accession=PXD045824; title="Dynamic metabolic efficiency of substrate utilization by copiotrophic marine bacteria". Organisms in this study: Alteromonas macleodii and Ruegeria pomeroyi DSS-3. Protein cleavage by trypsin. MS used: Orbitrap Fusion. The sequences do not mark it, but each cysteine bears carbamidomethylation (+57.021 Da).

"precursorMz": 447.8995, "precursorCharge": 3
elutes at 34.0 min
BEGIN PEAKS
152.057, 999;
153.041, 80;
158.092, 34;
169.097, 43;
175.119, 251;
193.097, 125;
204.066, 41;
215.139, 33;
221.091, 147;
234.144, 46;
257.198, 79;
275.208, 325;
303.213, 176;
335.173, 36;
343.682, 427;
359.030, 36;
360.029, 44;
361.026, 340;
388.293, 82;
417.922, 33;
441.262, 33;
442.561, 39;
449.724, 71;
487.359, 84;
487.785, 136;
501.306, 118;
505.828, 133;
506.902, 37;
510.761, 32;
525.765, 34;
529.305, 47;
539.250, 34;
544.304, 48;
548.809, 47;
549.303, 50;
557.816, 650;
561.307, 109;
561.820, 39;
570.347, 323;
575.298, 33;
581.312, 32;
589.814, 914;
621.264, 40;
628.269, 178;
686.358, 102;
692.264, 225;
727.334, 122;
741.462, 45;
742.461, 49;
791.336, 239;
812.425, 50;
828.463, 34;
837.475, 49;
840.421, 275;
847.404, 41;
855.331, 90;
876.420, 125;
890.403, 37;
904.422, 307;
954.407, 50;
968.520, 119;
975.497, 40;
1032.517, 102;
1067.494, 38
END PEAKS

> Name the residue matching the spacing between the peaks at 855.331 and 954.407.
The spacing comes out at 99.076. That corresponds to valine (V), residue mass 99.068.

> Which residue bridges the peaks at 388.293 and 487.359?
The spacing comes out at 99.066. That corresponds to valine (V), residue mass 99.068.

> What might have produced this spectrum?
YGM[Oxidation]SREDVIKK (0.99)

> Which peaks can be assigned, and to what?
a2 193.097, b2 221.091, y2-H2O 257.198, y2 275.208, y3 388.293, y4 487.359, y8^2 487.785, y9-CH4SO^2 529.305, y10-CH4SO^2 557.816, y9^2 561.307, y10^2 589.814, b7-CH4SO 791.336, b7 855.331, b8-CH4SO 890.403, b8 954.407, b9 1067.494

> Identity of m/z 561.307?
The ion observed at m/z 561.307 is y9^2. It represents the last 9 residues (MSREDVIKK), charge 2+.

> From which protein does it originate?
D-beta-hydroxybutyrate dehydrogenase (bdh-1, Q5LRR0, Ruegeria pomeroyi), residues 201 to 211.